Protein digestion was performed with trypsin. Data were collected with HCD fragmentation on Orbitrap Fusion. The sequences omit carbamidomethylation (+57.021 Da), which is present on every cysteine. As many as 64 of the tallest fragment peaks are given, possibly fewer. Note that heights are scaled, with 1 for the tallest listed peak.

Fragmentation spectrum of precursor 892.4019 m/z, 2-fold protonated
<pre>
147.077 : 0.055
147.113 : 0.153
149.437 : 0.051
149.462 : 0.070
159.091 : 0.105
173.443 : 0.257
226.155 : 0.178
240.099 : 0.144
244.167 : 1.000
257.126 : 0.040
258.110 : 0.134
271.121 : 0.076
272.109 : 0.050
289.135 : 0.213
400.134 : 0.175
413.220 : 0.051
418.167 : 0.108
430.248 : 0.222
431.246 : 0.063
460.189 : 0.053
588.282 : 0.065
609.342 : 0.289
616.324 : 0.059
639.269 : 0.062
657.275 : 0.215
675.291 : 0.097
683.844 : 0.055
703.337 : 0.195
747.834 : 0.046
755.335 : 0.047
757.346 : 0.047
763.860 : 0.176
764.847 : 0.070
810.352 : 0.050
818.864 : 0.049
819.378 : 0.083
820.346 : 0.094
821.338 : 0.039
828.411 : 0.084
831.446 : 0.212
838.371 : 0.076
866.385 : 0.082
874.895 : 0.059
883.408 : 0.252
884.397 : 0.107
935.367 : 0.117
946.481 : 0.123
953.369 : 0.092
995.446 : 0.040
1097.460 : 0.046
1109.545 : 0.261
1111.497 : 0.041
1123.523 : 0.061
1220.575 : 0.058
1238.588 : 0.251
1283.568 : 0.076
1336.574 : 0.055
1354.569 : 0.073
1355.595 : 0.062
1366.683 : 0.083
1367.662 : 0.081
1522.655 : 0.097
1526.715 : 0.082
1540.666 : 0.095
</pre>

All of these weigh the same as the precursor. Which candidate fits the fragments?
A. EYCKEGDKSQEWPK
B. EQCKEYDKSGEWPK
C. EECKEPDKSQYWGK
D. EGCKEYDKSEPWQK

B

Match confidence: near certain
Fragment ions:
mz,ion
244.167,y2
1109.545,y9
883.408,precursor-H2O²⁺
1238.588,y10
430.248,y3
657.275,b5-H2O
289.135,internal-CK
831.446,y7
703.337,y6
763.860,y12²⁺
400.134,b3-H2O
147.113,y1
240.099,b2-H2O
258.110,b2
946.481,y8
935.367,b7-H2O
159.091,Imm-W
675.291,b5
1522.655,b12-H2O
1540.666,b12
820.346,b6-H2O
953.369,b7
1366.683,y11
819.378,y13-NH3²⁺
1526.715,y12
1354.569,b11
616.324,y5
1220.575,y10-H2O
1336.574,b11-H2O
683.844,y11²⁺
460.189,internal-SGEW
413.220,y3-NH3
810.352,b13-H2O²⁺
818.864,y13-H2O²⁺
755.335,y12-NH3²⁺
821.338,b6-NH3